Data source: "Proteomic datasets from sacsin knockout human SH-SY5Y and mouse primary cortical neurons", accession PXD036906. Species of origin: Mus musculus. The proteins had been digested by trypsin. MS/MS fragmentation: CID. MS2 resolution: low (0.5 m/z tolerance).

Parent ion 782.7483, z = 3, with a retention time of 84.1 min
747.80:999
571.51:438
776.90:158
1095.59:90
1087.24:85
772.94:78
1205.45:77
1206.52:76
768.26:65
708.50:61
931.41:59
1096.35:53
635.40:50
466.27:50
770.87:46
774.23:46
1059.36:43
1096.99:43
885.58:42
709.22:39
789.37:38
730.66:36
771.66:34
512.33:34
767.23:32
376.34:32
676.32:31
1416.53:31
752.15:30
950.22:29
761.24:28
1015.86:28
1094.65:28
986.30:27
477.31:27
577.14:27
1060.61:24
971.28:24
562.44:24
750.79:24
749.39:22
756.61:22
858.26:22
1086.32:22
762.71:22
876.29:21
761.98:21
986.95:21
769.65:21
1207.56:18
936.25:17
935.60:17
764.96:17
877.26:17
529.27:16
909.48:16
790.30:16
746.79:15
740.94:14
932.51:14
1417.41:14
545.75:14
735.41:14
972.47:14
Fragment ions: 571.51 y12++, 885.58 y18++, 950.22 y19++, 577.14 b3+, 676.32 b4+, 789.37 b5+, 512.33 y4-NH3+, 708.50 y6-NH3+, 776.90 precursor-H2O+++, 790.30 b5+ iso1
Putative peptide: [TMT6plex]-SMEVLSITDAGSGGSPVPTRR (0.90)
Theoretical neutral mass: 2345.2212 Da; Explained intensity: 24%; Organism: Mus musculus; Neutral mass: 2345.223 Da; Residues the ladder does not order: S1-M2, S6-D9, A10-R21